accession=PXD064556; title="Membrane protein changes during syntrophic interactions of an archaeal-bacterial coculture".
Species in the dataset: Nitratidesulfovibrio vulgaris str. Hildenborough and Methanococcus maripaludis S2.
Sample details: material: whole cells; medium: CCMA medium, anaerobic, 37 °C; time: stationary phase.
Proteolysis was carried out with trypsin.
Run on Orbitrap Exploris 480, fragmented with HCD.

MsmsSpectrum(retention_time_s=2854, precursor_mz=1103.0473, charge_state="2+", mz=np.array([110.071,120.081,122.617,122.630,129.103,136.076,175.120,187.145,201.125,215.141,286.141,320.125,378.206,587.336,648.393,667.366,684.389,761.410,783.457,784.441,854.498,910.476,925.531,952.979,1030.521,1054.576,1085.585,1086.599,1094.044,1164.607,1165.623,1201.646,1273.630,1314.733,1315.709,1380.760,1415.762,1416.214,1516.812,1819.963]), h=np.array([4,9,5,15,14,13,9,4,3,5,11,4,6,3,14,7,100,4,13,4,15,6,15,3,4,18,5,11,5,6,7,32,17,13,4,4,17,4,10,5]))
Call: YSSMGYTTLFEAAVPPMLAR (confidence 99%)
Modified residues: none; Elemental formula: C100H153N23O29S2; Calculated monoisotopic mass: 2204.0646 Da; Bonds covered: 9 of 19; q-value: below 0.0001; Protein match: Formylmethanofuran dehydrogenase, subunit A (fmdA, Q6LZW4); Position in protein: 110-129; Order not shown by the fragments: Y1-T8, P16-A19
Peaks accounted for: 120.08 is imm. F; 136.08 is imm. Y; 175.12 is y1; 187.15 is TL-28 internal; 215.14 is TL internal; 320.13 is b3-18; 587.34 is y5; 667.37 is y6-17; 684.39 is y6; 783.46 is y7; 854.50 is y8; 925.53 is y9; 1054.58 is y10; 1094.04 is precursor-18(2+); 1201.65 is y11; 1314.73 is y12